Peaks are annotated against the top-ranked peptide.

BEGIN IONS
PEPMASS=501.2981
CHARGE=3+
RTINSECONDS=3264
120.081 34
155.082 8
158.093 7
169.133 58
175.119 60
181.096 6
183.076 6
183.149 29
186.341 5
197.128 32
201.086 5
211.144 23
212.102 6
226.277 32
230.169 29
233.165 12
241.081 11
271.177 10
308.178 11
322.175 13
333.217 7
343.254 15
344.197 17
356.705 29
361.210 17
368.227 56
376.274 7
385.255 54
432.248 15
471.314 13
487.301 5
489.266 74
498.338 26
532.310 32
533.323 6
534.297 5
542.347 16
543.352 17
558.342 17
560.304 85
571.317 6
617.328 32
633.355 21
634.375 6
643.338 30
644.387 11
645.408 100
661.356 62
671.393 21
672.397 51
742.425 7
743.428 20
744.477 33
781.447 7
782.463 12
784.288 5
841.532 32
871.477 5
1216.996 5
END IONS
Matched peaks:
y1 +R	175.12
y3 +PL	385.26
y4 +I	498.34
y5 +F	645.41
y6 +V	744.48
y7 +P	841.53
b1 +(tmt)-M	361.21
b2 +A	432.25
b3 +G	489.27
b4 +A	560.30
b5 +T	661.36
y1-NH3	158.09
y2-NH3	271.18
y3-NH3	368.23
b5-H2O	643.34
a1	333.22
a4	532.31
a5	633.36
internal PV-CO	169.13
internal IP-CO	183.15
internal PV	197.13
internal IP	211.14
internal PVF	344.20
imm F	120.08
tag ion	230.17
Best hit: (tmt)-MAGATPVFIPLR (confidence 99%)
Modified residues: a TMT 6/10/11-plex tag on the N-terminus
Elemental formula: C67[13C]4H117N16[15N]O16S
Monoisotopic mass: 1500.8689 Da
Mass error: +2.3 ppm
Intensity explained: 69%
Bond coverage: 10 of 11
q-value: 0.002
From protein: Kynurenine--oxoglutarate transaminase 3 (KYAT3, Q6YP21)
Protein positions: 168-179
Taxon: Homo sapiens
Observed mass: 1500.872 Da
Residues whose order the peaks leave open: P10-L11

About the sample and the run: The sample derives from Homo sapiens. Sample conditions: strain: SaOS-2; material: osteosarcoma cells; tmt mix: MST4 overexpression and empty vector control, three replicates each. The proteins had been digested by trypsin. Acquisition: HCD on Orbitrap Fusion.